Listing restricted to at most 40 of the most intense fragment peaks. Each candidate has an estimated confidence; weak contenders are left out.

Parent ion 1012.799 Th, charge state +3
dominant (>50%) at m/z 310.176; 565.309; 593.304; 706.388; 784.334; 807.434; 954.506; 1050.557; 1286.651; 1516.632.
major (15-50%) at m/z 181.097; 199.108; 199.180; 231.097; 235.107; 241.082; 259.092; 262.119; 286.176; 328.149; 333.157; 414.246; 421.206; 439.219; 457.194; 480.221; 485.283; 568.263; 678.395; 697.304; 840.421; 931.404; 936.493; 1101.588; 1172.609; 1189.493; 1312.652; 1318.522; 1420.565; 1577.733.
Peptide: IINDHITFFANFSPTEEEFSEEEYK
Confidence: 99%
Other possibilities: -
Theoretical neutral mass: 3035.3713 Da; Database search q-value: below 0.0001; From protein: DNA-directed RNA polymerase subunit alpha (rpoA, Q8KAJ8); Position in protein: 219-243; Measured neutral mass: 3035.375 Da
Assignments: 310.176 [y_2], 439.219 [y_3], 568.263 [y_4], 697.304 [y_5], 784.334 [y_6], 931.404 [y_7], 1189.493 [y_9], 1318.522 [y_10], 1516.632 [y_12], 593.304 [b_5], 706.388 [b_6], 807.434 [b_7], 954.506 [b_8], 1172.609 [b_10], 1286.651 [b_11], 421.206 [y_3-H2O], 936.493 [b_8-H2O], 199.180 [a_2], 565.309 [a_5], 678.395 [a_6], 181.097 [int. PT-H2O], 199.108 [int. PT], 231.097 [int. TE], 235.107 [int. FS], 241.082 [int. EE-H2O], 259.092 [int. EE], 262.119 [int. NF], 328.149 [int. PTE], 333.157 [int. FAN], 457.194 [int. PTEE], 480.221 [int. INDH]

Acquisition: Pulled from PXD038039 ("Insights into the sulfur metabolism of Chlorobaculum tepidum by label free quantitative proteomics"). Organism of origin: Chlorobaculum tepidum TLS. Sample conditions: material: whole cell lysate; time: 40 hours post incubation. Protein digestion was performed with trypsin. Frag. method: HCD.